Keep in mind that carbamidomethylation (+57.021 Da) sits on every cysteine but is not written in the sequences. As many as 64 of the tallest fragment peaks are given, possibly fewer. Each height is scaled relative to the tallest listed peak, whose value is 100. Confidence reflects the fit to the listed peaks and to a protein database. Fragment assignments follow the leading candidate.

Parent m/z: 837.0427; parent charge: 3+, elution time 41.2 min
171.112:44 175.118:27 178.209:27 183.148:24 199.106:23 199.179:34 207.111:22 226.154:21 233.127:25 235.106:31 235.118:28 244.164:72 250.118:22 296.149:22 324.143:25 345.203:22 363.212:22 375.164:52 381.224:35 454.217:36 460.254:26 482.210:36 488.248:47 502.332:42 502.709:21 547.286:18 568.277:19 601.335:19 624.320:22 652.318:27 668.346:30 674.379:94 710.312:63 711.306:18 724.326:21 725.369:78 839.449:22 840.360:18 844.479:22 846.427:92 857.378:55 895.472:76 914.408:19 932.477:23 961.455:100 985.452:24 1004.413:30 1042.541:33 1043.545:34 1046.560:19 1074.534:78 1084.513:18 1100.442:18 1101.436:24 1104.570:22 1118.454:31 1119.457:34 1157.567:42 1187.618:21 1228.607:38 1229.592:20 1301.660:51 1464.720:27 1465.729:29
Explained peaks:
171.112: a(2)
199.106: b(2)
226.154: y(2)-H2O
244.164: y(2)
363.212: y(3)-H2O
381.224: y(3)
482.210: int(GTWH)
668.346: y(5)
710.312: b(6)
725.369: y(6)
857.378: b(7)
895.472: y(8)
1004.413: b(8)
1042.541: y(9)
1043.545: y(9)+i
1100.442: b(9)-H2O
1101.436: b(9)-NH3
1118.454: b(9)
1119.457: b(9)+i
1157.567: y(10)
1228.607: y(11)
Candidates, best first:
  TPSFYNFM(+15.99)NYADFGLGTWHPK	almost certain, 98%
Modifications: oxidation on M8
Precursor error: -5.8 ppm
Bonds covered: 13 of 20
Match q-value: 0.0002
Species: Flavobacterium johnsoniae
Precursor neutral mass: 2508.106 Da

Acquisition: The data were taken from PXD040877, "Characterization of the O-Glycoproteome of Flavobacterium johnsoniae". This one is from Flavobacterium johnsoniae UW101. Protease for the digest: trypsin. The spectra were recorded on Orbitrap Fusion Lumos.